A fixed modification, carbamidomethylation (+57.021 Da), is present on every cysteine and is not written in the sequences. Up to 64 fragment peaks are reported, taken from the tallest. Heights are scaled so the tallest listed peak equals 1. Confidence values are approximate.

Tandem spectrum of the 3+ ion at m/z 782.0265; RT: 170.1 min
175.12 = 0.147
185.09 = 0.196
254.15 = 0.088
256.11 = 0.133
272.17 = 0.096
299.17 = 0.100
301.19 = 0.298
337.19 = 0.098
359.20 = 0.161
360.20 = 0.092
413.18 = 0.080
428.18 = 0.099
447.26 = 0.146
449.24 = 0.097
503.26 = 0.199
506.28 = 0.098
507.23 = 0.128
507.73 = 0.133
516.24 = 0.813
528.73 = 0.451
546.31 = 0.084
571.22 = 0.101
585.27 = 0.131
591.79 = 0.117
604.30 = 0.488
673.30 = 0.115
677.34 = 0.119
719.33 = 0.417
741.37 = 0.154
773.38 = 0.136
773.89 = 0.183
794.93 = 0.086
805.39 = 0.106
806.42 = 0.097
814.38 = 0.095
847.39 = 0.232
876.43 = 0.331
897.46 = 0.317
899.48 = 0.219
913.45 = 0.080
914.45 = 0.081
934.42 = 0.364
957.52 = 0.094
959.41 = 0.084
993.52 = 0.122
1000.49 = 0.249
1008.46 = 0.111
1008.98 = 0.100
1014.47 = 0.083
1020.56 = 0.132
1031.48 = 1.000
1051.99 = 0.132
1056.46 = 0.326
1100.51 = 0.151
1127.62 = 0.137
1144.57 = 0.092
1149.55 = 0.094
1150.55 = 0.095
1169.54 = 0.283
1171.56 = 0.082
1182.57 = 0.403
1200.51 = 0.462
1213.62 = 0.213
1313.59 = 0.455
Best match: GSPSGMRPWEDLPSQDTGSPSR 99%
Molecular formula: C97H150N30O36S
Protein: Coagulation factor V (F5, P12259)
Residues: 899-920
Species: Homo sapiens
Neutral mass: 2343.058 Da
Residues whose order the peaks leave open: G1-S2, G5-R7, P8-D11, G18-S19, P20-S21
Peak assignments: 175.12 -> y1, 185.09 -> int. SP, 359.20 -> y3, 413.18 -> int. PWE, 428.18 -> int. PSQD, 503.26 -> y5, 507.23 -> y10-H2O(2+), 507.73 -> y10-NH3(2+), 516.24 -> y10(2+), 604.30 -> y6, 673.30 -> b7, 719.33 -> y7, 847.39 -> y8, 934.42 -> y9, 1008.46 -> y18(2+), 1031.48 -> y10, 1051.99 -> y19(2+), 1100.51 -> y20(2+), 1144.57 -> y11, 1200.51 -> b11, 1313.59 -> b12

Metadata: Sample organism: Homo sapiens. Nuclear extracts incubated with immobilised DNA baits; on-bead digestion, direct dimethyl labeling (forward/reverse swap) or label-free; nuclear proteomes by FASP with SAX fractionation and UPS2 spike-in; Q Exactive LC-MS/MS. Sample details: material: peripheral blood mononuclear cell nuclear extract; treatment: none (nuclear proteome); extract: nuclear extract, FASP digest; method: label-free, SAX fractionation; fraction: SAX pH 11. For these spectra the fragmentation method was HCD.